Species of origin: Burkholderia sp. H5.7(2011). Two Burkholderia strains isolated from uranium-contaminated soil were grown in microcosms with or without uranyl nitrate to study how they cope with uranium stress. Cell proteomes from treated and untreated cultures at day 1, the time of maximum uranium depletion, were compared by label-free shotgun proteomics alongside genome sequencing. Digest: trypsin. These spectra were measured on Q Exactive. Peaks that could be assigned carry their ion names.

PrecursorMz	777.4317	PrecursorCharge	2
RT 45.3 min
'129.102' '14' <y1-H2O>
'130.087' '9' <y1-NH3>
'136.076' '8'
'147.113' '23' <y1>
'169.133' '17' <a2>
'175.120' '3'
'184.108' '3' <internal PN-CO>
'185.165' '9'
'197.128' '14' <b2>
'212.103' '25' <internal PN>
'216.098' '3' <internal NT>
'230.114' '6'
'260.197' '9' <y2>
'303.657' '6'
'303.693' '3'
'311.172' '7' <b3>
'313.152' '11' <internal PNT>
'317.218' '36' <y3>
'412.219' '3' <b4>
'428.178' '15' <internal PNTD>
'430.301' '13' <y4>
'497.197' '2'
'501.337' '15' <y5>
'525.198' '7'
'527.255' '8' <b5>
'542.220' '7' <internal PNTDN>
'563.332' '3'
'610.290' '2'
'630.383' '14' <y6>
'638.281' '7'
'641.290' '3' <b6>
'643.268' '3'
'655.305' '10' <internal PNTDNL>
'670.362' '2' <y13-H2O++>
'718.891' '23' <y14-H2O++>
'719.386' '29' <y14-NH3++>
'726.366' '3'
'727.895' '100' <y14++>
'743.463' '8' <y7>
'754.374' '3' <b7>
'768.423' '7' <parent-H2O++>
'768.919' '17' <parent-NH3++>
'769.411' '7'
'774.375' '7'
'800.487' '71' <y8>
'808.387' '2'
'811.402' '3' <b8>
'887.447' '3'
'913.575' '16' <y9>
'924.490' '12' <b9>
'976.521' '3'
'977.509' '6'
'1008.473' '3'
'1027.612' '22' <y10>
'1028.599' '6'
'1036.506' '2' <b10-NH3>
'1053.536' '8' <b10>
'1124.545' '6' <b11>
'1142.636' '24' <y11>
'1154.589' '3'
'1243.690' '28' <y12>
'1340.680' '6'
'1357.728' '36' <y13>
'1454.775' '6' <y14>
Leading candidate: VPNTDNLGLEAIGLK - 99%
Modifications: none; Cleavages seen: 14 of 14; Precursor neutral mass: 1552.849 Da; Residues whose order the peaks leave open: none